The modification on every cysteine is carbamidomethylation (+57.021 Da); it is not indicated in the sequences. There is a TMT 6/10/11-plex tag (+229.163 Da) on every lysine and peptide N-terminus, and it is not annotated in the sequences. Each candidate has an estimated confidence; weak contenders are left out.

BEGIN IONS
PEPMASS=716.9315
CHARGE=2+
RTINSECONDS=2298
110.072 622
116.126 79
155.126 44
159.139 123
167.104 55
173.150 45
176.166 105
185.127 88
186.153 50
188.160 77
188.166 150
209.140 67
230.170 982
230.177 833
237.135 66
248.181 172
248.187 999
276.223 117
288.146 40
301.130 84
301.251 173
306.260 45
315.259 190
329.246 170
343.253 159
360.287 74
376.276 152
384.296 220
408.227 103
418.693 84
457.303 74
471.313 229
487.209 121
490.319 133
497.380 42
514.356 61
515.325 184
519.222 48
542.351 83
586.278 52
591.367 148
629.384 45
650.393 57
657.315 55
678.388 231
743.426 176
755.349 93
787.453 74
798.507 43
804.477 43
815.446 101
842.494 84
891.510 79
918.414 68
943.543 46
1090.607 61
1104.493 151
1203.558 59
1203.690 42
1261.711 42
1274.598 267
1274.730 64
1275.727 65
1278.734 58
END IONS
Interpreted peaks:
mz,ion
230.170,intact tag
471.313,b2
315.259,a1
743.426,b5
343.253,b1
376.276,y1
591.367,y3
490.319,y2
842.494,b6
542.351,b3
891.510,y6
787.453,y5-NH3
514.356,a3
1090.607,y8
943.543,b7
629.384,b4
804.477,y5
Candidates:
1. LQASNVTNK: firm
Formula: C56[13C]8H111N15[15N]2O19
Precursor mass error: +2.3 ppm
Neutral mass: 1431.848 Da
Stretches of unproven order: none

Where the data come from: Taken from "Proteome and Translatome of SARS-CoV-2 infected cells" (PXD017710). Derived from Homo sapiens. The sample: run type: fraction series; material: cells; fraction: 8. The enzyme used for digestion was trypsin. Spectra were recorded on Q Exactive HF using HCD fragmentation.